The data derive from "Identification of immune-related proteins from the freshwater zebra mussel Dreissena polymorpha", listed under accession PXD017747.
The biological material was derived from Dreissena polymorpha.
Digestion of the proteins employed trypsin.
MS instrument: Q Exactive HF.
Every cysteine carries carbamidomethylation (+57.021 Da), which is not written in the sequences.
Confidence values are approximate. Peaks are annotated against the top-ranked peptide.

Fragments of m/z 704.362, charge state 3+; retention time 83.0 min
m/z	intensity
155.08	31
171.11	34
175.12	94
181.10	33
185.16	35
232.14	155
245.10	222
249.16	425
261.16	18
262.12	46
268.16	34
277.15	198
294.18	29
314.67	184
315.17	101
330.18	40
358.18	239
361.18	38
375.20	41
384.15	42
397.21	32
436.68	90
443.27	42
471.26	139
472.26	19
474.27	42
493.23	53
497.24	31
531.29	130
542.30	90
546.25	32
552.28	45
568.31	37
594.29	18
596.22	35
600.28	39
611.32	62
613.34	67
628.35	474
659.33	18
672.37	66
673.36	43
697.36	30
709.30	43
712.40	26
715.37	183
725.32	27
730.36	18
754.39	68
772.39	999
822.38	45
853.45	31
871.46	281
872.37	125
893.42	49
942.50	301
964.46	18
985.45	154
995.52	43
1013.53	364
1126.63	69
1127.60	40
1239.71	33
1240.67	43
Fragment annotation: 175.12 y1 +R, 232.14 y2 +G, 361.18 y3 +E, 181.10 y3++, 474.27 y4 +L, 531.29 y5 +G, 628.35 y6 +P, 314.67 y6++, 1239.71 y13, 277.15 b2 +LY, 497.24 b4 +YG, 725.32 b6 +MP, 872.37 b7 +M[Oxidation], 611.32 y6-NH3, 249.16 a2, 268.16 int(GLP), 384.15 int(YYG), 397.21 int(PGLE)
Rank 1: LYYGMPM[Oxidation]SLAAVGLPGLEGR
Assignment confidence: 0.60
Not ruled out: LYYGMPM[Oxidation]LSAAVGLPGLEGR 0.20; LYYGM[Oxidation]PMSLAAVGLPGLEGR 0.15
Precursor neutral mass: 2110.064 Da